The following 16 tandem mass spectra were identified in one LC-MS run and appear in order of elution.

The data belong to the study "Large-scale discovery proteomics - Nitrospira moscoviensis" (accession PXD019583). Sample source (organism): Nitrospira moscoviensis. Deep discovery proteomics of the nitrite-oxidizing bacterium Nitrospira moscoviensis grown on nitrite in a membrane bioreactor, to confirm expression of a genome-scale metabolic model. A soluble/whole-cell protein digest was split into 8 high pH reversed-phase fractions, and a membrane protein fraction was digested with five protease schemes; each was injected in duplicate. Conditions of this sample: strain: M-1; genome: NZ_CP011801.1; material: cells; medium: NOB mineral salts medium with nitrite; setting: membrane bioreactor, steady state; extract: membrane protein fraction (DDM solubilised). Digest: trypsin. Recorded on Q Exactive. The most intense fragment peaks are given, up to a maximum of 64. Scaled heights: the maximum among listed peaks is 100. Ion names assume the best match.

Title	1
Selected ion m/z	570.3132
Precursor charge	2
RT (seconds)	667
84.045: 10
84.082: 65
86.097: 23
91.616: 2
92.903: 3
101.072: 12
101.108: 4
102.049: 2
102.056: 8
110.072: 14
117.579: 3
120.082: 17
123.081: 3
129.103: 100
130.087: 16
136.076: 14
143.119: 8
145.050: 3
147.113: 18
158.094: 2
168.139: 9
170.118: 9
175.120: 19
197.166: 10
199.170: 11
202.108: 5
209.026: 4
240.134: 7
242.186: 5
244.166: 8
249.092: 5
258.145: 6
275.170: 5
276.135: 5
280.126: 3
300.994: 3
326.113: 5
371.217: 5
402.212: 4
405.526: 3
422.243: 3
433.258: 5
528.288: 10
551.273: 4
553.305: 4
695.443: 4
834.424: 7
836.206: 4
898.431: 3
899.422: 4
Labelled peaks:
y1 147.11
y2 275.17
y3 422.24
y4 551.27
y7 898.43
b2 242.19
y1-H2O 129.10
y1-NH3 130.09
y2-NH3 258.15
a1 101.11
imm E-H2O 84.05
imm K-NH3 84.08
imm L/I 86.10
imm Q 101.07
imm E 102.06
imm F 120.08
Peptide call: KITM[+15.9949]VEFQK
Probability correct: 0.99
Formula: C51H86N12O15S
Cleavages seen: 5 of 8
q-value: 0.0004
Taxon: Nitrospira moscoviensis
Neutral mass: 1138.612 Da

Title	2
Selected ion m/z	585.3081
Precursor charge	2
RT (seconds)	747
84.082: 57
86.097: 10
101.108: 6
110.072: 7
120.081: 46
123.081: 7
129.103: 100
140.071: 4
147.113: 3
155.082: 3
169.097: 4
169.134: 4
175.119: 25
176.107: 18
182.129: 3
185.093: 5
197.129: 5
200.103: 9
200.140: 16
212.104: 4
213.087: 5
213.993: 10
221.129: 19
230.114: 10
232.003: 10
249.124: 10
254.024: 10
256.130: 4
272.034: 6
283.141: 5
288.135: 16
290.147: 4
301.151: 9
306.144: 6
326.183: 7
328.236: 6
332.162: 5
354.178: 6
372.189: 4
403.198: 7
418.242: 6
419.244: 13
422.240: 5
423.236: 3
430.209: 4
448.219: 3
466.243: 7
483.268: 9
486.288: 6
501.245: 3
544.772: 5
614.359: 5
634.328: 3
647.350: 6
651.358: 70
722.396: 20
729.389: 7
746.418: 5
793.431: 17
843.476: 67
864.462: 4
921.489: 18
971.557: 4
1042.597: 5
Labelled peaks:
y1 175.12
y6 793.43
b3 230.11
y5-NH3 647.35
b3-H2O 212.10
imm F 120.08
Peptide call: SAAFEARYVR
Probability correct: 0.85
Formula: C52H80N16O15
Cleavages seen: 3 of 9
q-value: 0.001
Taxon: Nitrospira moscoviensis
Neutral mass: 1168.602 Da
Probably mixed in: KAKPVIDMIR, 2+, precursor 585.86. Ions: b2 200.14, b3 328.24, y3 419.24, y6 746.42, y7 843.48

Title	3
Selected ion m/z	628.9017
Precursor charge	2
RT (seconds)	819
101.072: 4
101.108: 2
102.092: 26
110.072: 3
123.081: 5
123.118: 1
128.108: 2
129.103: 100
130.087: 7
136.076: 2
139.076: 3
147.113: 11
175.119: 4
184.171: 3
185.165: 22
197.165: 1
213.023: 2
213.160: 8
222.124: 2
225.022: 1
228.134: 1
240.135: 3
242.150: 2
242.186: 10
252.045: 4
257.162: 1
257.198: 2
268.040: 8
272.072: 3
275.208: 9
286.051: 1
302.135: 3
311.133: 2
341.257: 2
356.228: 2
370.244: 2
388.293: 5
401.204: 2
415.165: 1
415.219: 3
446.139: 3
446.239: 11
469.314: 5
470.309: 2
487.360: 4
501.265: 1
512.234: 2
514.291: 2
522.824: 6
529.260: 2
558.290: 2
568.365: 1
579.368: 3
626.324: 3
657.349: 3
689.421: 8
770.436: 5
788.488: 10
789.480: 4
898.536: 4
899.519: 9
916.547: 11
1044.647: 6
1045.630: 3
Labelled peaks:
y1 147.11
y2 275.21
y3 388.29
y4 487.36
y6 689.42
y7 788.49
y8 916.55
y9 1044.65
y9 2+ 522.82
y10 2+ 579.37
b2 213.16
b3 341.26
b4 469.31
b7 770.44
y1-H2O 129.10
y1-NH3 130.09
y2-H2O 257.20
y8-H2O 898.54
y8-NH3 899.52
a2 185.17
internal VSD 302.14
internal KQV 356.23
internal LKQ 370.24
internal VSDV 401.20
internal SDVL 415.22
imm Q 101.07
imm K 101.11
Peptide call: VLKQVSDVLKK
Probability correct: 0.99
Formula: C57H105N15O16
Cleavages seen: 9 of 10
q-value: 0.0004
Taxon: Nitrospira moscoviensis
Neutral mass: 1255.789 Da

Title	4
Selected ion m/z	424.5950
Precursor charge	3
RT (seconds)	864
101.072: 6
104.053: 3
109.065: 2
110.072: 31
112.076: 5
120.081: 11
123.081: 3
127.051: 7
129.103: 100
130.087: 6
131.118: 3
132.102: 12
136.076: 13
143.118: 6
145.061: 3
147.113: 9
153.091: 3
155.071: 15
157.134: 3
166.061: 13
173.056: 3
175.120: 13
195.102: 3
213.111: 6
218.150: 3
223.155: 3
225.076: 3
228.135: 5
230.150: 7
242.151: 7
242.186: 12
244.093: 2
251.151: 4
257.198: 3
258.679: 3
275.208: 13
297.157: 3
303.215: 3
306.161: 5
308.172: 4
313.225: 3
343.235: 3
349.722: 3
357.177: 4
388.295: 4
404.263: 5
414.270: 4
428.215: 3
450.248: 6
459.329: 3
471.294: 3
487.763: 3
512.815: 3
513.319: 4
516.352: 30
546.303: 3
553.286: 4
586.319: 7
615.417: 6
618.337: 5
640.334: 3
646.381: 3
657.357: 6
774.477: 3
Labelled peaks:
y1 147.11
y2 275.21
y3 388.30
y4 459.33
y5 516.35
y5 2+ 258.68
y6 615.42
b2 230.15
b3 343.24
b4 471.29
b5 586.32
b6 657.36
y1-H2O 129.10
y1-NH3 130.09
y2-H2O 257.20
y10-H2O 2+ 512.82
b6-NH3 640.33
internal AVG 228.14
internal GAL 242.15
internal ALK 313.23
internal IQD 357.18
internal IQDA 428.22
imm Q 101.07
y10-H2O 2+ 13C 513.32
Peptide call: TKIQDAVGALKK
Probability correct: 0.99
Formula: C56H102N16O17
Cleavages seen: 10 of 11
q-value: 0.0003
Taxon: Nitrospira moscoviensis
Neutral mass: 1270.763 Da

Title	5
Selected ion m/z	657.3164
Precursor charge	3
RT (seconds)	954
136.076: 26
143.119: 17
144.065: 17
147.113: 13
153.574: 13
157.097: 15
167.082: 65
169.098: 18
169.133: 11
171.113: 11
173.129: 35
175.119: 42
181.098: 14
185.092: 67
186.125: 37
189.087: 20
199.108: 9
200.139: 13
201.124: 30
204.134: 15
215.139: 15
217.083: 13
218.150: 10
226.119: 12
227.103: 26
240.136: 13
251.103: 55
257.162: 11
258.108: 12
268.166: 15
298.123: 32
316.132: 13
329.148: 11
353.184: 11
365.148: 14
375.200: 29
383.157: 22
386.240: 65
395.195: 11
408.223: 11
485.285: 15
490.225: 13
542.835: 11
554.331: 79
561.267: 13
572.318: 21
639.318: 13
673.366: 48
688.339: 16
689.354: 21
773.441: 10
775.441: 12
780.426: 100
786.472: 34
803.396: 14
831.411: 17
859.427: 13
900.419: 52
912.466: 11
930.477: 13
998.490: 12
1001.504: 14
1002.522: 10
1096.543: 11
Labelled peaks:
y1 175.12
y3 375.20
y4 490.23
y5 561.27
y6 689.35
y8-CH4SO 859.43
y10-CH4SO 1001.50
a2 251.10
imm Y 136.08
Peptide call: DYGKAEQLAASM[+15.9949]KADAER
Probability correct: 0.90
Formula: C81H132N24O31S
Cleavages seen: 5 of 17
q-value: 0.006
Taxon: Nitrospira moscoviensis
Neutral mass: 1968.927 Da

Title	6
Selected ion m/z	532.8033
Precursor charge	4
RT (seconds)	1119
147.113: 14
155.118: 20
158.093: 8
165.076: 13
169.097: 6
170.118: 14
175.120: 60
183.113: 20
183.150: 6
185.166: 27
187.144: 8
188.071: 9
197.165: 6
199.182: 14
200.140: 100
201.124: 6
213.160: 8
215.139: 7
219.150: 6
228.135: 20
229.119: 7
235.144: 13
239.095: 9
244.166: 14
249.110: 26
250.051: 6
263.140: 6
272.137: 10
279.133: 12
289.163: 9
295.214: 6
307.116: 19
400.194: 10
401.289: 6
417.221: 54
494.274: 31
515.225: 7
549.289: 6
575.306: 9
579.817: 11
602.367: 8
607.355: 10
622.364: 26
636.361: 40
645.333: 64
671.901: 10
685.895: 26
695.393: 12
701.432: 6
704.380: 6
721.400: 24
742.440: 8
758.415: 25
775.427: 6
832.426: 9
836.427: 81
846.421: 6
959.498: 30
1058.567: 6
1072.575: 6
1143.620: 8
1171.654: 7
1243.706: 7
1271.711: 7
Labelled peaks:
y1 175.12
y2 289.16
y3 417.22
y5 645.33
y6 758.42
b2 200.14
b10 2+ 579.82
b11 1271.71
b11 2+ 636.36
b12 2+ 685.90
b13 2+ 742.44
y1-NH3 158.09
y2-NH3 272.14
y3-NH3 400.19
y4-NH3 515.23
b2-NH3 183.11
b3-H2O 295.21
internal IV-CO 185.17
internal ID-CO 201.12
internal IV 213.16
internal ID 229.12
Peptide call: KAIYKRPEDGIVLIDQNR
Probability correct: 0.90
Formula: C94H158N28O28
Cleavages seen: 8 of 17
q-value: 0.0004
Neutral mass: 2127.184 Da

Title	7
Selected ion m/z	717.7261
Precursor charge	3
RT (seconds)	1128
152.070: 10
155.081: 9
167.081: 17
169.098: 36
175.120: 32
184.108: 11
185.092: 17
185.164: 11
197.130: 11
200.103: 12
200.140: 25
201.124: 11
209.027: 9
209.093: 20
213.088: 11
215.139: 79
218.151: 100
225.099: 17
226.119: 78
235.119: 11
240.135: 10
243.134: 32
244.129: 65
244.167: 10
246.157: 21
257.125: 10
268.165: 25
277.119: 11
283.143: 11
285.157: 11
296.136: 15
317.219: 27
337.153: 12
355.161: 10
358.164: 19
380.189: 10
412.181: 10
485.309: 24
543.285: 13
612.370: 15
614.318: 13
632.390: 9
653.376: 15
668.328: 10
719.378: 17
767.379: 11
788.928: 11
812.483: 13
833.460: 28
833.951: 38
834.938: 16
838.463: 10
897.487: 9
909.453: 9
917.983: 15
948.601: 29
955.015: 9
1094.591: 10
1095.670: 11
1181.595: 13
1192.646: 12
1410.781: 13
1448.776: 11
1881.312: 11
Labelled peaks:
y2 218.15
y3 317.22
y5 485.31
y9 948.60
y10 1095.67
y11 2+ 612.37
y16 2+ 833.46
y18 2+ 955.02
b2 243.13
b3 358.16
b5 543.29
b6 614.32
b17 2+ 917.98
y2-H2O 200.14
y2-NH3 201.12
b4-NH3 2+ 235.12
b17-NH3 2+ 909.45
a2 215.14
internal GAQ 257.13
internal PAV 268.17
internal PRPLPA 632.39
Peptide call: IEDKGAQADQFPRPLPAVAK
Probability correct: 0.99
Formula: C96H155N27O29
Cleavages seen: 11 of 19
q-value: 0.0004
Taxon: Nitrospira moscoviensis
Neutral mass: 2150.156 Da

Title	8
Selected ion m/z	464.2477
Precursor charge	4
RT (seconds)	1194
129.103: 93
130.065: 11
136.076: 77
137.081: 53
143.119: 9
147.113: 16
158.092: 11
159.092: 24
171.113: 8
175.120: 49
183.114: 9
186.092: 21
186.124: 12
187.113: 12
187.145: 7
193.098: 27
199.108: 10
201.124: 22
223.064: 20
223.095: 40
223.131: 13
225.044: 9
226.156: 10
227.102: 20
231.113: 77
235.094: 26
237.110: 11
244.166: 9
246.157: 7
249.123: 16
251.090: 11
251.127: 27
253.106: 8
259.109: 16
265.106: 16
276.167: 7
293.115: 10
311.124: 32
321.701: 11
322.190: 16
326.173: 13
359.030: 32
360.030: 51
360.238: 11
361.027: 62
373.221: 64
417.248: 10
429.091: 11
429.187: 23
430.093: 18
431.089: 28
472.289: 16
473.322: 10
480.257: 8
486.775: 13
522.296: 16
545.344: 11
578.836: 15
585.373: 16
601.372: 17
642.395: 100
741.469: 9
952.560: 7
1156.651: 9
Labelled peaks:
y1 175.12
y3 417.25
y4 545.34
y5 642.40
y5 2+ 321.70
y6 741.47
y1-NH3 158.09
y8-CH4SO 952.56
b2-H2O 259.11
a2 249.12
imm Y 136.08
Peptide call: EFGYKNVM[+15.9949]QVPKLER
Probability correct: 0.90
Formula: C83H132N22O24S
Cleavages seen: 5 of 14
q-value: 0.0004
Taxon: Nitrospira moscoviensis
Neutral mass: 1852.962 Da

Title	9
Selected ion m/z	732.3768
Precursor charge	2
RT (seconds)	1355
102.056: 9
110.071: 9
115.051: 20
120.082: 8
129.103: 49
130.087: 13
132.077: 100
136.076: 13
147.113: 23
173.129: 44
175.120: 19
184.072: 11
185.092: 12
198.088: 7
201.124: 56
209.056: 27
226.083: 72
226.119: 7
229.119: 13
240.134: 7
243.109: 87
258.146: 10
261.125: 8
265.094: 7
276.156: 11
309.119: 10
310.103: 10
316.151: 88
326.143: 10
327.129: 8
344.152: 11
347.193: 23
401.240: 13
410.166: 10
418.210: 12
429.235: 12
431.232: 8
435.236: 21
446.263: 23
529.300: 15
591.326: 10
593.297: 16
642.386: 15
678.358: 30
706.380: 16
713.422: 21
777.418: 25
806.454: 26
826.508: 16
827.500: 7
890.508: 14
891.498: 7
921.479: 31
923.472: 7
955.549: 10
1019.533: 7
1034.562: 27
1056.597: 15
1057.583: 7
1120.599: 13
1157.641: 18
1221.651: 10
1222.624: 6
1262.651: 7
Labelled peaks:
y1 147.11
y2 276.16
y3 347.19
y4 446.26
y5 593.30
y6 706.38
y7 777.42
y8 890.51
y10 1120.60
y11 1221.65
b2 243.11
b3 344.15
y1-H2O 129.10
y1-NH3 130.09
y2-H2O 258.15
y4-NH3 429.24
y5-CH4SO 529.30
y6-CH4SO 642.39
y7-CH4SO 713.42
y8-CH4SO 826.51
y9-CH4SO 955.55
y10-CH4SO 1056.60
y11-CH4SO 1157.64
b2-NH3 226.08
b3-H2O 326.14
b3-NH3 327.13
internal ALM[+15.9949]V 431.23
imm E 102.06
Peptide call: NQTTELALM[+15.9949]VAEK
Probability correct: 0.99
Formula: C61H106N16O23S
Cleavages seen: 10 of 12
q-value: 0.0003
Taxon: Nitrospira moscoviensis
Neutral mass: 1462.739 Da
Probably mixed in: SLDIIDKSGVPYR, 2+, precursor 731.90. Ions: y1 175.12, b2 201.12, b3 316.15, y3 435.24, y5 591.33, y6 678.36, y7 806.45, y8 921.48, y9 1034.56

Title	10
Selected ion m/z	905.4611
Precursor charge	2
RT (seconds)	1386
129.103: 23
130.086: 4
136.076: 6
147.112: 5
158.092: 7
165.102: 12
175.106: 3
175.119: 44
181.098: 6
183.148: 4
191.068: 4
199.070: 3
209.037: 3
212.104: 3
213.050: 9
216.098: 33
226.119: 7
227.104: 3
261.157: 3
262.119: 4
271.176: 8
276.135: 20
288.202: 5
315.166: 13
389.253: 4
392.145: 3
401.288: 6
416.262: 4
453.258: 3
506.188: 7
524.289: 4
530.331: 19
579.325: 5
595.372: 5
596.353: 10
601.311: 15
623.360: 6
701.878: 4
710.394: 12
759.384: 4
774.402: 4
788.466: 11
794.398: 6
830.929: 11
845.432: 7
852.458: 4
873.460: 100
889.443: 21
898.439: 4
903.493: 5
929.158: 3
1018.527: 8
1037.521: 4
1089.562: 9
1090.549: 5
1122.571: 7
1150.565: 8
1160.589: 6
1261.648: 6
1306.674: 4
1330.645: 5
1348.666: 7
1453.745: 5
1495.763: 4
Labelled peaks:
y1 175.12
y2 288.20
y3 416.26
y6 774.40
b2 276.14
b7 794.40
b10 1150.57
y1-NH3 158.09
y2-NH3 271.18
y5-CH4SO 596.35
y6-CH4SO 710.39
y13-NH3 2+ 759.38
b9-H2O 1018.53
a10 1122.57
p-CH4SO 2+ 873.46
Peptide call: FQFGTGRLENPM[+15.9949]QIR
Probability correct: 0.99
Formula: C79H124N24O23S
Cleavages seen: 7 of 14
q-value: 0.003
Taxon: Nitrospira moscoviensis
Neutral mass: 1808.908 Da

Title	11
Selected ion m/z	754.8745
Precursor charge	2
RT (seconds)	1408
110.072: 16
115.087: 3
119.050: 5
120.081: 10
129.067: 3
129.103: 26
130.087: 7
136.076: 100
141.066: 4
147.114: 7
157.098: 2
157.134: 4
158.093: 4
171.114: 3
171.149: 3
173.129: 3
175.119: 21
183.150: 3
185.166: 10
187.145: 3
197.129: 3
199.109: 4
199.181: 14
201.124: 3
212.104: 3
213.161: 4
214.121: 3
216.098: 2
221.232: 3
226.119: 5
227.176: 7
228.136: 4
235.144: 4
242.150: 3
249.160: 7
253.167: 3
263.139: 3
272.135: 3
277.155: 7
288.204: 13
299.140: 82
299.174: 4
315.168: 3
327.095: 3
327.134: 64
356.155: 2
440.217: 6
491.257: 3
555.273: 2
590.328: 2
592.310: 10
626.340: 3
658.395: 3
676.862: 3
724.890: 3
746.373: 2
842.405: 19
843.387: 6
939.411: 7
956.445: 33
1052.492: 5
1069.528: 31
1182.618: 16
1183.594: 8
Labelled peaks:
y1 175.12
y4 491.26
y5 592.31
y7 842.41
y8 956.45
y9 1069.53
y10 1182.62
b2 327.13
b3 440.22
y1-NH3 158.09
y2-NH3 272.14
y8-NH3 939.41
y9-NH3 1052.49
a2 299.14
p-NH3 2+ 746.37
internal IL-CO 199.18
internal TN 216.10
internal IL 227.18
internal LN 228.14
internal YI-CO 249.16
internal YI 277.16
internal LNS 315.17
imm Y 136.08
Peptide call: YYILNSYTTTNR
Probability correct: 0.99
Formula: C68H101N17O22
Cleavages seen: 7 of 11
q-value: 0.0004
Taxon: Nitrospira moscoviensis
Neutral mass: 1507.734 Da

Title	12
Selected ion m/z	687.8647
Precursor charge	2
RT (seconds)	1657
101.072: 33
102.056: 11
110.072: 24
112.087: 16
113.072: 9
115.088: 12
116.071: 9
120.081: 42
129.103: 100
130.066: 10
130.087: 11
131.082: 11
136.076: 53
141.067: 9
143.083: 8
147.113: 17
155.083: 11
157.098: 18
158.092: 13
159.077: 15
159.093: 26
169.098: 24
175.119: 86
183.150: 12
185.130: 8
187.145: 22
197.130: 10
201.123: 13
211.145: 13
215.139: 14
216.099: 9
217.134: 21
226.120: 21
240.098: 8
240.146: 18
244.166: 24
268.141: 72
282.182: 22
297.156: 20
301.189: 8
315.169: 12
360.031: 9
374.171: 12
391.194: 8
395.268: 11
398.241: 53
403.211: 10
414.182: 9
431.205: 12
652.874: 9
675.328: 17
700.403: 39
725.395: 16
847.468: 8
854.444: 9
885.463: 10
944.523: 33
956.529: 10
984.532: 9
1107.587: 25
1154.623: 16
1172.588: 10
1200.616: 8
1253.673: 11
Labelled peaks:
y1 175.12
y3 391.19
y6 700.40
y7 847.47
y8 944.52
y9 1107.59
b2 268.14
b3 431.21
b5 675.33
b7 885.46
b8 984.53
b10 1200.62
y1-NH3 158.09
y3-NH3 374.17
b3-NH3 414.18
a2 240.15
a3 403.21
imm Q 101.07
imm E 102.06
imm R-NH3 112.09
imm F 120.08
imm Y 136.08
Peptide call: [-17.0265]-QRYPFPLVSER
Probability correct: 0.99
Formula: C64H95N17O17
Cleavages seen: 7 of 10
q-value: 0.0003
Taxon: Nitrospira moscoviensis
Neutral mass: 1373.715 Da
Probably mixed in: GVSAVPALLVTAKEPNELPR, 3+, precursor 687.73. Ions: b2 157.10, b4 315.17, y6 725.40, y7 854.44, y10 1154.62

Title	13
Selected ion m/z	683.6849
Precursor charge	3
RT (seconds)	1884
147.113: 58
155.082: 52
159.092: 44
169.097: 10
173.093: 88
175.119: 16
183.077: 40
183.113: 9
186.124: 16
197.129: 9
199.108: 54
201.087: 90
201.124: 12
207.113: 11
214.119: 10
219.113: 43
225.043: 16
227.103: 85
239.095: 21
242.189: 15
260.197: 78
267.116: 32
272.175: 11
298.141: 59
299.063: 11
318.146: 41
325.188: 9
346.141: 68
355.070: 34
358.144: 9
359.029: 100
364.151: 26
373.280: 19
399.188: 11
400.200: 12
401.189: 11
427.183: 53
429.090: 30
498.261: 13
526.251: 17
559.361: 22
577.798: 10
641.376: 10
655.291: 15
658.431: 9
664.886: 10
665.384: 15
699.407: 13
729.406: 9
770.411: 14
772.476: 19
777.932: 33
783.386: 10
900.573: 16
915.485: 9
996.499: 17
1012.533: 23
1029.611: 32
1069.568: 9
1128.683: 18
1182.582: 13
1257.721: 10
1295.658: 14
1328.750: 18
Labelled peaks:
y1 147.11
y2 260.20
y3 373.28
y4 559.36
y5 658.43
y6 772.48
y7 900.57
y8 1029.61
y9 1128.68
y10 1257.72
y11 1328.75
y11 2+ 664.89
y12 2+ 729.41
y13 2+ 777.93
b2 201.09
b3 364.15
y2-H2O 242.19
b2-H2O 183.08
b3-H2O 346.14
a2 173.09
internal NV-CO 186.12
internal PE-CO 199.11
internal NV 214.12
internal PE 227.10
internal PEA 298.14
internal MPE 358.14
internal NVW 400.20
internal PEAE 427.18
internal PEAEV 526.25
internal PEAEVE 655.29
imm W 159.09
y11 2+ 13C 665.38
Peptide call: EAYMPEAEVEKNVWILK
Probability correct: 0.99
Formula: C94H145N21O28S
Cleavages seen: 15 of 16
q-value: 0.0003
Taxon: Nitrospira moscoviensis
Neutral mass: 2048.033 Da

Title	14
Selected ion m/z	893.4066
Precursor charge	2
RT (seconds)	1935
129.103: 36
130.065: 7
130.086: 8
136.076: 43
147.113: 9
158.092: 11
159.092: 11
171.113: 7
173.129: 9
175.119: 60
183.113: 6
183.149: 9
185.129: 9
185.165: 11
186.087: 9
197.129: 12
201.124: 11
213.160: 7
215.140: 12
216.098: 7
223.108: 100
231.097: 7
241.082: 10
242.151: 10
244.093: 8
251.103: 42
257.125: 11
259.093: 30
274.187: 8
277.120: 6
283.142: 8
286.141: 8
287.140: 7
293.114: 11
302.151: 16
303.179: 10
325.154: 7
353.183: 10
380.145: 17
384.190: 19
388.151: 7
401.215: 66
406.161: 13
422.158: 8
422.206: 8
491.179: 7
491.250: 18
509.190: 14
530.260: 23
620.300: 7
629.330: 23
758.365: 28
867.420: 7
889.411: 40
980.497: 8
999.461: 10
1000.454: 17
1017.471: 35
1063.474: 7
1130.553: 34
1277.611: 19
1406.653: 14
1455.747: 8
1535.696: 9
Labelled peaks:
y1 175.12
y3 401.22
y4 530.26
y5 629.33
y6 758.37
y7 889.41
y8 1017.47
y9 1130.55
y10 1277.61
y11 1406.65
y12 1535.70
b2 251.10
b3 380.15
b4 509.19
y1-NH3 158.09
y2-NH3 287.14
y3-NH3 384.19
y8-H2O 999.46
y8-NH3 1000.45
b4-H2O 491.18
a2 223.11
internal EE-CO 231.10
internal EE-H2O 241.08
internal LQ 242.15
internal EE 259.09
internal EF 277.12
internal YE 293.11
internal EEF-H2O 388.15
internal EEF 406.16
internal YEE 422.16
imm Y 136.08
Peptide call: SYEEFLQMEVEPER
Probability correct: 0.99
Formula: C78H116N18O28S
Cleavages seen: 11 of 13
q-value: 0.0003
Taxon: Nitrospira moscoviensis
Neutral mass: 1784.799 Da

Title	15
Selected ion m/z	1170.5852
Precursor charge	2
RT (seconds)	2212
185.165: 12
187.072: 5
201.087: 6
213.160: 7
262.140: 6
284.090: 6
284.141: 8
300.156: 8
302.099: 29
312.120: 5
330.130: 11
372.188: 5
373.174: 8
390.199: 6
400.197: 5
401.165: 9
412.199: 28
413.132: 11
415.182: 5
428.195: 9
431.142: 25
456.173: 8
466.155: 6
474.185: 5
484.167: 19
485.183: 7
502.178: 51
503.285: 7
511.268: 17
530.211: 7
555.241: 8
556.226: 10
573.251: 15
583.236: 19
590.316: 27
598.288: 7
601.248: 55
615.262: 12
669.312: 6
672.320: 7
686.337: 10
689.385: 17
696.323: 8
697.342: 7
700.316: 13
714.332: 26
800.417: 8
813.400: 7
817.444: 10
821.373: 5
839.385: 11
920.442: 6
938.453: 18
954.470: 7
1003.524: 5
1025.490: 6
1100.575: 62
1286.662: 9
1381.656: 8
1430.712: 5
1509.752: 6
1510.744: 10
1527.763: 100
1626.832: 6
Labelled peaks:
y2 262.14
y3 390.20
y4 503.29
y5 590.32
y6 689.39
y7 817.44
y8 1003.52
y9 1100.58
y10 1286.66
y12 1430.71
y13 1527.76
y14 1626.83
b2 213.16
y3-H2O 372.19
y3-NH3 373.17
y7-NH3 800.42
y13-H2O 1509.75
y13-NH3 1510.74
b7-NH3 696.32
a2 185.17
internal EAV 300.16
internal EEA-H2O 312.12
internal EEA 330.13
internal PWQ 412.20
internal PGSW 428.20
internal PWQV 511.27
Peptide call: IVNGEEAVPGSWPWQVSLQDK as its M+1 isotope
Probability correct: 0.90
Formula: C106H159N27O33
Cleavages seen: 13 of 20
Neutral mass: 2339.156 Da (M+1 peak)

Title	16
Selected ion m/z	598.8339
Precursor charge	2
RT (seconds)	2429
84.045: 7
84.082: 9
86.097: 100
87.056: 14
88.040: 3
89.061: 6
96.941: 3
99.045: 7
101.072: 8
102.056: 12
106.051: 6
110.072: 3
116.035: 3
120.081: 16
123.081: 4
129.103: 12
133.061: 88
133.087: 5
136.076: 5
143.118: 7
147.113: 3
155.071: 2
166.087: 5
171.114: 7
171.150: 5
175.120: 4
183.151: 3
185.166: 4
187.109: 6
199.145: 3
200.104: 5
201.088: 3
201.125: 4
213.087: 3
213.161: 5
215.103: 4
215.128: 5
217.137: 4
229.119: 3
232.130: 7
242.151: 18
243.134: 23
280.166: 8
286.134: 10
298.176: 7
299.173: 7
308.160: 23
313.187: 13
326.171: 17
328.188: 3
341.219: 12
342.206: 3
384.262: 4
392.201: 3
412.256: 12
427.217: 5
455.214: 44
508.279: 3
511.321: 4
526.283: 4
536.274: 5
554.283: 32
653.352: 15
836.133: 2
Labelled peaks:
y1 133.06
y2 232.13
b2 213.09
b3 326.17
b4 455.21
b5 554.28
b6 653.35
y1-NH3 116.04
y2-NH3 215.10
b3-H2O 308.16
b5-H2O 536.27
a1 84.05
a3 298.18
a4 427.22
internal AV-CO 143.12
internal AV 171.11
internal VV-CO 171.15
internal VL-CO 185.17
internal VV 199.15
internal QA 200.10
internal EV-CO 201.13
internal VL 213.16
internal EV 229.12
internal LQ 242.15
internal IE 243.13
internal QAV 299.17
internal LQA 313.19
internal EVV 328.19
internal VLQ 341.22
internal IEV 342.21
internal VLQA 412.26
imm L/I 86.10
imm N 87.06
imm Q 101.07
imm E 102.06
Peptide call: [-17.0265]-QTIEVVLQAVN
Probability correct: 0.99
Formula: C53H89N13O18
Cleavages seen: 7 of 10
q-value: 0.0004
Taxon: Nitrospira moscoviensis
Neutral mass: 1195.653 Da